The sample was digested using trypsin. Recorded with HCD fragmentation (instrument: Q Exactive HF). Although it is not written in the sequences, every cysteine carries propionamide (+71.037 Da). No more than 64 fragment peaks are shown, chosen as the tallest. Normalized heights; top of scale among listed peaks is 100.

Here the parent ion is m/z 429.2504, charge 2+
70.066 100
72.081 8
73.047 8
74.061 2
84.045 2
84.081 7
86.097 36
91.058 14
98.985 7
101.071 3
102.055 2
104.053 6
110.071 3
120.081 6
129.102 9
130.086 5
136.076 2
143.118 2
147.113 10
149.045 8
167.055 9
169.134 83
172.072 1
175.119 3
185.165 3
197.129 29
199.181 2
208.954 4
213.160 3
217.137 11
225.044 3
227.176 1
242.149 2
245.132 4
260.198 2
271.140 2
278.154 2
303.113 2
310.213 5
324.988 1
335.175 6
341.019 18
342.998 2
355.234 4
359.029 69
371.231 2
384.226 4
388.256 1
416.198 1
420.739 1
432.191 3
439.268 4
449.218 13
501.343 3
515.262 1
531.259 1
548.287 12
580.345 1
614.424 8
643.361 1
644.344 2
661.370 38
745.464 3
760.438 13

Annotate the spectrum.
147.113 is y1 +K, 278.154 is y2 +M, 335.175 is y3 +G, 449.218 is y4 +N, 548.287 is y5 +V, 661.370 is y6 +L, 760.438 is y7 +V, 197.129 is b2 +PV, 310.213 is b3 +L, 580.345 is b6 +VNG, 129.102 is y1-H2O, 130.086 is y1-NH3, 432.191 is y4-NH3, 531.259 is y5-NH3, 644.344 is y6-NH3, 169.134 is a2, 420.739 is precursor-NH3²⁺, 172.072 is int NG, 185.165 is int VL-CO, 213.160 is int VL, 271.140 is int VNG, 303.113 is int NGM, 384.226 is int LVNG, 70.066 is imm P, 72.081 is imm V, 84.081 is imm K-NH3, 86.097 is imm L/I, 104.053 is imm M

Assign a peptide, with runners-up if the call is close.
PVLVNGMK
Confidence in the match: 99%

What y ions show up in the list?
y1, y2, y3, y4, y5, y6 and y7.